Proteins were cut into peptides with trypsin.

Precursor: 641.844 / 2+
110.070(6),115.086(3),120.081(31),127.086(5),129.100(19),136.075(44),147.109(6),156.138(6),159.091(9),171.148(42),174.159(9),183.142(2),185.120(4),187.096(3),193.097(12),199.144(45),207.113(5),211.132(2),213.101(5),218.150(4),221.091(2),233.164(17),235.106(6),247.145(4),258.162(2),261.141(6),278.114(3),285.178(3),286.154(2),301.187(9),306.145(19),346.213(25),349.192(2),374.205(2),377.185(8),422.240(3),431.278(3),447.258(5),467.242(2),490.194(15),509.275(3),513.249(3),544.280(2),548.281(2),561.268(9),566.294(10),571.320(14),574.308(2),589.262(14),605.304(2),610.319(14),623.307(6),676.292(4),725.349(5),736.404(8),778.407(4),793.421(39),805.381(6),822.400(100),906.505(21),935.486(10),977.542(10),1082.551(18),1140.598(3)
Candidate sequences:
* AAYALGGLGSGFAK 99%
PTMs: none
Bonds covered: 9 of 13
Order taken from the database: G7-L8, G11-F12, A13-K14
Peak labels: 115.086: a(2); 120.081: imm F; 136.075: imm Y; 218.150: y(2); 306.145: b(3); 377.185: b(4); 422.240: y(4); 509.275: y(5); 548.281: y(6)-H2O; 566.294: y(6); 736.404: y(8); 793.421: y(9); 906.505: y(10); 977.542: y(11); 1140.598: y(12)
Apparently also in the isolation window: VVFIPDYNVSK (2+), giving 199.144: b(2); 346.213: b(3); 447.258: y(4); 610.319: y(5); 725.349: y(6); 822.400: y(7); 935.486: y(8); 1082.551: y(9)